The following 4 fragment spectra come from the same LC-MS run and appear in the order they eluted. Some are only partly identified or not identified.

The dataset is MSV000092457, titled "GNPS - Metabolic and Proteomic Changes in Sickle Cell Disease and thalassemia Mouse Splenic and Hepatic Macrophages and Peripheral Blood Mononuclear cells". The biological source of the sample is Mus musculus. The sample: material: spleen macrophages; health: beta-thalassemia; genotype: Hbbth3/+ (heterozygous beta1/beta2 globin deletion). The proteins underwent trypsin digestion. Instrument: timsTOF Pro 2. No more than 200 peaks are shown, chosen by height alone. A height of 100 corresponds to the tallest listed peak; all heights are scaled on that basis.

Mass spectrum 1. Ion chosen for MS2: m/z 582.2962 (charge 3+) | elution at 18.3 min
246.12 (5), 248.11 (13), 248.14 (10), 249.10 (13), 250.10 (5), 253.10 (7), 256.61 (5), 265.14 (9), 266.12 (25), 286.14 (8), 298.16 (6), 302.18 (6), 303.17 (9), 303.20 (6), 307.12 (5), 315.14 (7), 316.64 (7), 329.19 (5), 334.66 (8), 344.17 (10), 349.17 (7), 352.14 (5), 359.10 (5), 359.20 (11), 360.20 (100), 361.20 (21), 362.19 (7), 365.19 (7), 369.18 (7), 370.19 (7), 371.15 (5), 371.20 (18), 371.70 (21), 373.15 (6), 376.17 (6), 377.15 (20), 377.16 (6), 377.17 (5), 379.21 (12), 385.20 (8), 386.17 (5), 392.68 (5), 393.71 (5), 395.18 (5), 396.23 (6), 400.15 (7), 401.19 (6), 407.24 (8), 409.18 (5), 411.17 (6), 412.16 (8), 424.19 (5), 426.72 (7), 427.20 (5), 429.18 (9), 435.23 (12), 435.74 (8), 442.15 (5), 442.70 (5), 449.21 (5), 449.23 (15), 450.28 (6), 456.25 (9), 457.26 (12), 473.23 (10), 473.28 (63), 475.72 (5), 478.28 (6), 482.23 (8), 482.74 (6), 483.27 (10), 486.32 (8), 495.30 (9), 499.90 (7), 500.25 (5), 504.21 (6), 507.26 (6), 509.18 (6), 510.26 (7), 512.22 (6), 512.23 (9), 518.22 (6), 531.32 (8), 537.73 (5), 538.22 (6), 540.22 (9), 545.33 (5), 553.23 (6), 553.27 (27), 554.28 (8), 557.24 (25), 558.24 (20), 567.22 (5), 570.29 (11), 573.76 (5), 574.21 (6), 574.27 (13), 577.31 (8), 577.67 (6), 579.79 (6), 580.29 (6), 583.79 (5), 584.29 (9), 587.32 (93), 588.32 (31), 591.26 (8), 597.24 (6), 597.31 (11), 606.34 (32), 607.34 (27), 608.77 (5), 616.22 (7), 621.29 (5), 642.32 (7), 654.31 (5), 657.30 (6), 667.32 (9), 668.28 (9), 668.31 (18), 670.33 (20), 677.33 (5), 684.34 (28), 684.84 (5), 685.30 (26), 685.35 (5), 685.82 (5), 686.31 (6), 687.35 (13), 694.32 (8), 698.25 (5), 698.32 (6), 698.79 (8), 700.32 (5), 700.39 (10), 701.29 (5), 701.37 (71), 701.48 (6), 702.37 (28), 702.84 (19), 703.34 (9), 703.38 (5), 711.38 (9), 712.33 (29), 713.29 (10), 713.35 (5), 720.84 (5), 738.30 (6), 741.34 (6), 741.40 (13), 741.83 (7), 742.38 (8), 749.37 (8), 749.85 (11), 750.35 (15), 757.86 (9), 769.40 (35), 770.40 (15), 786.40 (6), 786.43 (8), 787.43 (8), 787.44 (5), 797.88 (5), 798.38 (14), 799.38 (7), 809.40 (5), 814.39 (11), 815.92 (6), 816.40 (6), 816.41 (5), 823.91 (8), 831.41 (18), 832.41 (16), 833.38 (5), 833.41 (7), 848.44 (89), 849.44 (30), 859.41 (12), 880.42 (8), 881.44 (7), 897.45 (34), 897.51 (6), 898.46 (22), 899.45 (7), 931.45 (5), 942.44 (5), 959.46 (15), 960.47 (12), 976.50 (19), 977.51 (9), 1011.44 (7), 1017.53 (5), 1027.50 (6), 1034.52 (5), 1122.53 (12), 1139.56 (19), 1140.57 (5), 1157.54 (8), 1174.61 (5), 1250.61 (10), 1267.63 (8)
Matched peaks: 303.17 is y2, 360.20 is y3, 473.28 is y4, 587.32 is y5, 701.37 is y6, 848.44 is y7, 976.50 is y8, 1139.56 is y9, 1267.63 is y10, 702.84 is y11^2, 478.28 is b4, 606.34 is b5, 769.40 is b6, 385.20 is b6^2, 897.45 is b7, 449.23 is b7^2, 579.79 is b9^2, 456.25 is y4-NH3, 570.29 is y5-NH3, 684.34 is y6-NH3, 831.41 is y7-NH3, 959.46 is y8-NH3, 1122.53 is y9-NH3, 1250.61 is y10-NH3, 694.32 is y11-NH3^2, 880.42 is b7-NH3, 1027.50 is b8-NH3, 1140.57 is b9-H2O, 713.35 is b12-NH3^2, 450.28 is a4, 266.12 is int. QH, 379.21 is int. IQH, 504.21 is int. QFNN, 507.26 is int. IQHQ, 557.24 is int. QHQY, 361.20 is y3 13C, 580.29 is b9^2 13C, 588.32 is y5 13C, 702.37 is y6 13C, 703.34 is y11^2 13C, 770.40 is b6 13C, 832.41 is y7-NH3 13C, 849.44 is y7 13C, 898.46 is b7 13C, 960.47 is y8-NH3 13C, 977.51 is y8 13C
Top candidate: VIQHQYQFNNLGQR, firm, 99%
Calculated monoisotopic mass: 1743.8805 Da
Cleavages seen: 10 of 13

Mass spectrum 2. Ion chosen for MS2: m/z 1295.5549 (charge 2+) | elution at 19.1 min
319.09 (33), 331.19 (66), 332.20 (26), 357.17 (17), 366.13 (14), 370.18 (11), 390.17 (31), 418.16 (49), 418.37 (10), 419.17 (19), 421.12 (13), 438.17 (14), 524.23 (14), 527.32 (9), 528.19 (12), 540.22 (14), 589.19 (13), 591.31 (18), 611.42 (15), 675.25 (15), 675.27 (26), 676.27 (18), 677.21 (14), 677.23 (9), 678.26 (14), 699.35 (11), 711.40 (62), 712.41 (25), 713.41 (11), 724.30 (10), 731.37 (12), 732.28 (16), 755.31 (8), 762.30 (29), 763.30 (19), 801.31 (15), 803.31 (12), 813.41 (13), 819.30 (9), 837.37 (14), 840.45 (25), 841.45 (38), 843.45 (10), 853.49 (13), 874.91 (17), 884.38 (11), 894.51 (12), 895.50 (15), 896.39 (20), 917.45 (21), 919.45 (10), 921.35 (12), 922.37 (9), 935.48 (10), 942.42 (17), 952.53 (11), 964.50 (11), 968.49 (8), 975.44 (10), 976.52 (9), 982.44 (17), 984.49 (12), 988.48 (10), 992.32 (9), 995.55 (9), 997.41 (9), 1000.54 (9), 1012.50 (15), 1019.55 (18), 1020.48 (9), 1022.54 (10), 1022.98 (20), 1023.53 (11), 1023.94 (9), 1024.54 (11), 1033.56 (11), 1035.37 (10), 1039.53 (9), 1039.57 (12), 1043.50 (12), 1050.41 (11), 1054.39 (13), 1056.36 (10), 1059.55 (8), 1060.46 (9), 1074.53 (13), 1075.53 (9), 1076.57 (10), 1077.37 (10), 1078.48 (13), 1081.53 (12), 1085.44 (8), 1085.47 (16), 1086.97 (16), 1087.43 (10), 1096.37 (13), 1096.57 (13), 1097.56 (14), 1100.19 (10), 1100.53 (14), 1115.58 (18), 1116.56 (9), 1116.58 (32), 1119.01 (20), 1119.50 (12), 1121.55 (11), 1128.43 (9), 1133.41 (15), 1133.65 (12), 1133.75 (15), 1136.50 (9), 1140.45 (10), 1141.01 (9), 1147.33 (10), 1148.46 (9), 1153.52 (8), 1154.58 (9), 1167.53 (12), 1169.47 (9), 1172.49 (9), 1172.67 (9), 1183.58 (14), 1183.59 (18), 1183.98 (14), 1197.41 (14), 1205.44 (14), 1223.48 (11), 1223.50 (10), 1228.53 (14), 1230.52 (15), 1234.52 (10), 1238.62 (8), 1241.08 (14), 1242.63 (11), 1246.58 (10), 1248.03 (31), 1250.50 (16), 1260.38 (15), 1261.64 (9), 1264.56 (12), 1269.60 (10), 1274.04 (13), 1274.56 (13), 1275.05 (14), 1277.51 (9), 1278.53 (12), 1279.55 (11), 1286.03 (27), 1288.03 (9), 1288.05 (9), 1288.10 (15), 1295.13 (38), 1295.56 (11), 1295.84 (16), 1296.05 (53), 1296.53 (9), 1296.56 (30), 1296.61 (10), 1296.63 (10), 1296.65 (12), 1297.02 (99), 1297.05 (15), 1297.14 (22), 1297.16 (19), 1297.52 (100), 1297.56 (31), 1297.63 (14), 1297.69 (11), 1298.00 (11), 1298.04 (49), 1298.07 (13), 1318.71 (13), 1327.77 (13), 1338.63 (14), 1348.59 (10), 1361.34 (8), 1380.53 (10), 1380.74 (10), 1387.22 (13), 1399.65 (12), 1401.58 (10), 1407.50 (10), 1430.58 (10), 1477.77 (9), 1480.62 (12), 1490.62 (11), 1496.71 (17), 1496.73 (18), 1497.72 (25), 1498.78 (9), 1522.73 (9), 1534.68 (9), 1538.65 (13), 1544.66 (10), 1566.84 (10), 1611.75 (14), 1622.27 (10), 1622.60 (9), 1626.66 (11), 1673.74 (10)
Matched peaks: 331.19 is y3, 527.32 is y5, 711.40 is y7, 840.45 is y8, 968.49 is y9, 1039.53 is y10, 1096.57 is y11, 1183.59 is y12, 1399.65 is y14, 1496.73 is y15, 1611.75 is y16, 1086.97 is y21^2, 1136.50 is y22^2, 319.09 is b2, 418.16 is b3, 675.27 is b5, 762.30 is b6, 819.30 is b7, 1407.50 is b12, 1622.60 is b15, 1022.54 is y10-NH3, 1078.48 is y21-NH3^2, 801.31 is b7-H2O, 390.17 is a3, 1295.56 is p^2, 332.20 is y3 13C, 419.17 is b3 13C, 676.27 is b5 13C, 712.41 is y7 13C, 763.30 is b6 13C
Top candidate: [Acetyl]-M[Oxidation]EVQESGC[Carbamidomethyl]DPSESGAQEPSPVPSK, firm, 99%
Calculated monoisotopic mass: 2589.0847 Da
Cleavages seen: 16 of 23

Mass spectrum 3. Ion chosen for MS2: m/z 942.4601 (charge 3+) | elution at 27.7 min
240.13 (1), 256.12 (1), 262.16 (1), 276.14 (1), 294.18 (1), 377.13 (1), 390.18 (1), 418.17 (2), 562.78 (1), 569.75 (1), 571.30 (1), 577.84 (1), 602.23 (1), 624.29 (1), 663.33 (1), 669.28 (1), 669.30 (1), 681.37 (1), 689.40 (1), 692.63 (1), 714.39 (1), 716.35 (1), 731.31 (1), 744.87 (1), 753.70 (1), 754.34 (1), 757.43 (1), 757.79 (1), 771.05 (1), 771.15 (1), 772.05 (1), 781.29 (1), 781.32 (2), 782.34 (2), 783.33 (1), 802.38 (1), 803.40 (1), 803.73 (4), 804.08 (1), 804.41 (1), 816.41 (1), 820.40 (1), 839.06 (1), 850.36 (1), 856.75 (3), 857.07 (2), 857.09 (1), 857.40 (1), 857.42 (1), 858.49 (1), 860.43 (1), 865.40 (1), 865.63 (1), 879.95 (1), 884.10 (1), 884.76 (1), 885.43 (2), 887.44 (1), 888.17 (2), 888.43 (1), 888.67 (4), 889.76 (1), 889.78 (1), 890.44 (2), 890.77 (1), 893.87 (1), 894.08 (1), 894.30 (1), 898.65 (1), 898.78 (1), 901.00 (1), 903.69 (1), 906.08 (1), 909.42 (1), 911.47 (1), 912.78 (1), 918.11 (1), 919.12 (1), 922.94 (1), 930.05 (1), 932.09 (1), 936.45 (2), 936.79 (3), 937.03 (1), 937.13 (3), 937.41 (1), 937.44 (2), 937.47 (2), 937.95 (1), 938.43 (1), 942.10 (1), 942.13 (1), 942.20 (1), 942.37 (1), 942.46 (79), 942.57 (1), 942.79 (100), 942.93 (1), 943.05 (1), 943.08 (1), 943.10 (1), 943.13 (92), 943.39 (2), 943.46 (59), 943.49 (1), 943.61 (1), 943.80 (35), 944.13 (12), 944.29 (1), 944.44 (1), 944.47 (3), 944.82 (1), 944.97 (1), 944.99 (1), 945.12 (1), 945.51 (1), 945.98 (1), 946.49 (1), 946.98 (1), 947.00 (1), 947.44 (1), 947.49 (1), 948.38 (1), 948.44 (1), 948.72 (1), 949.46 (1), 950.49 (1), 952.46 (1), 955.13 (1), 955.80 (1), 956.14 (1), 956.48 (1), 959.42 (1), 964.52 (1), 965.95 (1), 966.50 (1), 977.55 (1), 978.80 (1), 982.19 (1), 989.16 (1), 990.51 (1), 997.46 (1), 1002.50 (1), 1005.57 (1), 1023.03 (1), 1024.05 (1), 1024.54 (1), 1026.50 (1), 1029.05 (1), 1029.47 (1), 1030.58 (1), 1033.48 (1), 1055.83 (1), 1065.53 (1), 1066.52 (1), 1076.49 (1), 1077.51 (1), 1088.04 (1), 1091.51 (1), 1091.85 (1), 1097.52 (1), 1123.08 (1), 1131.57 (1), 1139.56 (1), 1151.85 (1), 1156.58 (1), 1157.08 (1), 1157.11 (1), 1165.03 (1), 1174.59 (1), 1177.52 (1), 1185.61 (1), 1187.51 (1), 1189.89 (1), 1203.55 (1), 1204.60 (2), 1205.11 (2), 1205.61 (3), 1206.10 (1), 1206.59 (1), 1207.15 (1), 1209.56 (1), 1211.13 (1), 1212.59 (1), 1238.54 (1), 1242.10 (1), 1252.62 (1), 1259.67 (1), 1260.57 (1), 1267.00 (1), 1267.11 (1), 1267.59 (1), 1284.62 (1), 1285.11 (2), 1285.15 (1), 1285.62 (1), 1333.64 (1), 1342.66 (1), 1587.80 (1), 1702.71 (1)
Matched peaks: 952.46 is y7, 1065.53 is y8, 944.99 is y16^2, 1023.03 is y18^2, 1204.60 is y21^2, 1284.62 is y22^2, 856.75 is y22^3, 889.78 is y23^3, 418.17 is b4, 781.32 is b7, 937.41 is b9, 716.35 is b14^2, 816.41 is b16^2, 887.44 is y15-H2O^2, 240.13 is b3-H2O, 390.18 is a4, 936.45 is p-H2O^3, 936.79 is p-NH3^3, 942.46 is p^3, 937.13 is p-NH3^3 13C, 937.47 is p-NH3^3 13C2, 942.79 is p^3 13C, 1205.11 is y21^2 13C, 1205.61 is y21^2 13C2, 1206.10 is y21^2 13C3
Top candidate: ASVC[Carbamidomethyl]PHEGVPRPSGSLELEC[Carbamidomethyl]LQQFK, tentative, 60% / none of these, tentative, 40%

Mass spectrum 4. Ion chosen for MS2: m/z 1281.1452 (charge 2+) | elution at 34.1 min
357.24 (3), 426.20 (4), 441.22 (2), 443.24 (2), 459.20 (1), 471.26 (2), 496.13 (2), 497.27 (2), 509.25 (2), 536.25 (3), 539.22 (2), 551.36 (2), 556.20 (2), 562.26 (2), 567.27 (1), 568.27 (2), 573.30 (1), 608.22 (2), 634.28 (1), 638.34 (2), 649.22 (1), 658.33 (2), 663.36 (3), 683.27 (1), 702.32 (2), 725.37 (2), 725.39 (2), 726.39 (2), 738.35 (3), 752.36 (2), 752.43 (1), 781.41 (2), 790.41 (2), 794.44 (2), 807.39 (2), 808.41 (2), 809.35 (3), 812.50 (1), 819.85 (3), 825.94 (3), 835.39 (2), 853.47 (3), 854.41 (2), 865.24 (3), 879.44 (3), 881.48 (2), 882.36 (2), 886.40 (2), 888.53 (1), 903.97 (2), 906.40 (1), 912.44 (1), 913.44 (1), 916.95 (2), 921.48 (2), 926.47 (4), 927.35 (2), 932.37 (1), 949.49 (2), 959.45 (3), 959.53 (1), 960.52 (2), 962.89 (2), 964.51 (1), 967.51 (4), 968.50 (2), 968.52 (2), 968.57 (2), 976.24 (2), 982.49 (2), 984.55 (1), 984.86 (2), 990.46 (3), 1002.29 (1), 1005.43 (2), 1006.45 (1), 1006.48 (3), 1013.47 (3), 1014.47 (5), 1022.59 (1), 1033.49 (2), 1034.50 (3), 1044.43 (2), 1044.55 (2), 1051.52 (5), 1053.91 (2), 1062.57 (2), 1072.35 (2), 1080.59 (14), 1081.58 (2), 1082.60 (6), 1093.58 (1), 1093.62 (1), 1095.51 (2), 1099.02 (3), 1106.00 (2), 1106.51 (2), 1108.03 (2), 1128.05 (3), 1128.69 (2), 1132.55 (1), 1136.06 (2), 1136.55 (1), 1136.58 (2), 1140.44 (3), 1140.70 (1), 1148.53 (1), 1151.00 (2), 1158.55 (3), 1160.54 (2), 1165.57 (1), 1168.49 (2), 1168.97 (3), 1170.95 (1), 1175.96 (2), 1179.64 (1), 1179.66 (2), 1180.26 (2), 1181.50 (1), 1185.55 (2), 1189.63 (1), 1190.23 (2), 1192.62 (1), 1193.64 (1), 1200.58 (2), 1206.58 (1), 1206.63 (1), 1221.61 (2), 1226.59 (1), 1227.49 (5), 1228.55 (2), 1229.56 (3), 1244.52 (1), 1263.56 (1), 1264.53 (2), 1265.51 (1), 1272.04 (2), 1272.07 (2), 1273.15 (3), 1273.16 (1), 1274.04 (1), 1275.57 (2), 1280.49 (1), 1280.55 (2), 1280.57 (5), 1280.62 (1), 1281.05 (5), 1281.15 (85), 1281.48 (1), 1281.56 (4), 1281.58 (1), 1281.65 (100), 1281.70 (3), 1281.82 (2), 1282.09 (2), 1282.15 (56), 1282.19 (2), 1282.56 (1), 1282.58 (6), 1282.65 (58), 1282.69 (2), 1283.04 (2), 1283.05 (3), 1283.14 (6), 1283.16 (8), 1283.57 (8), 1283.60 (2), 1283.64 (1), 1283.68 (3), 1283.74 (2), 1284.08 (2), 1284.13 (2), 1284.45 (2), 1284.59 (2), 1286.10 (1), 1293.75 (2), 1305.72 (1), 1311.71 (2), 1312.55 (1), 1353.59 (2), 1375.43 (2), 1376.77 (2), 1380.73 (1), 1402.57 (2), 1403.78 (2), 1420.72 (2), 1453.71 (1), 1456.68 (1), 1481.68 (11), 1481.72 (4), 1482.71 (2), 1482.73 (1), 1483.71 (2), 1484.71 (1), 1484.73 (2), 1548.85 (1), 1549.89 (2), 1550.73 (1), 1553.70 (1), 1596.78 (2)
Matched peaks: 471.26 is y4, 1013.47 is y10, 1185.55 is y12, 1481.68 is y16, 426.20 is b5, 725.39 is b8, 854.41 is b9, 967.51 is b10, 1080.59 is b11, 1305.72 is b14, 1548.85 is b17, 949.49 is b10-H2O, 1062.57 is b11-H2O, 1281.15 is p^2, 726.39 is b8 13C, 968.52 is b10 13C
Top candidate: GPGDVVSIEILPGAAATPSGDDAQAPR, good, 90%
Calculated monoisotopic mass: 2560.2769 Da
Cleavages seen: 9 of 26